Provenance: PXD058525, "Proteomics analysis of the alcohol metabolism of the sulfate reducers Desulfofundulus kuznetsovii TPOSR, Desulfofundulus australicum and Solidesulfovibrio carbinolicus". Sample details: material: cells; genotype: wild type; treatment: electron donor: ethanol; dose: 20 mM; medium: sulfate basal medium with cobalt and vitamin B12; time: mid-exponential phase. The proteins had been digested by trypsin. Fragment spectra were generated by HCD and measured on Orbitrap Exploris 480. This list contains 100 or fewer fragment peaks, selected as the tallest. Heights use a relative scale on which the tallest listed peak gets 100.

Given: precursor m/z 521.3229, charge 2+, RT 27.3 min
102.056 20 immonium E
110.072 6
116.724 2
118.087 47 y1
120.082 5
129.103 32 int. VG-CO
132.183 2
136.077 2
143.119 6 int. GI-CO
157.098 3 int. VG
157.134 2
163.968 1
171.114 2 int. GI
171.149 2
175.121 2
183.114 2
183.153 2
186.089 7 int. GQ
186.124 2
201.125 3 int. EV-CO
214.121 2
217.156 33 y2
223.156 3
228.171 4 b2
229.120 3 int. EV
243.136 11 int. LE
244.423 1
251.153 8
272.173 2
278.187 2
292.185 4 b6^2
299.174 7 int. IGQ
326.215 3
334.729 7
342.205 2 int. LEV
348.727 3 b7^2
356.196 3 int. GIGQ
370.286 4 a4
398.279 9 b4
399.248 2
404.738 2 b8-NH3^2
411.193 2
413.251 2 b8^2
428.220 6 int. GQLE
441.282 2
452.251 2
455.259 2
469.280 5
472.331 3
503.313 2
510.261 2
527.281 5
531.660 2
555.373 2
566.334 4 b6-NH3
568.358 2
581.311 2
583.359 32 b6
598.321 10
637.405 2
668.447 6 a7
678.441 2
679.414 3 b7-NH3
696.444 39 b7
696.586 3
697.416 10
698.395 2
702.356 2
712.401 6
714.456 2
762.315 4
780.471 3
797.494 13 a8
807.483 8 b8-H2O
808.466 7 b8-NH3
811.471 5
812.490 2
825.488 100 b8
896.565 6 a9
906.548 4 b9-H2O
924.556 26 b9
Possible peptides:
1) KVGIGQLEVV - near certain
Modified residues: none; Chemical formula: C47H84N12O14; Theoretical neutral mass: 1040.6230 Da; Precursor error: +7.9 ppm; Share of listed intensity explained: 76%; Cleavages seen: 6 of 9; Neutral mass: 1040.631 Da; Order not shown by the fragments: K1-V2, G3-I4, G5-Q6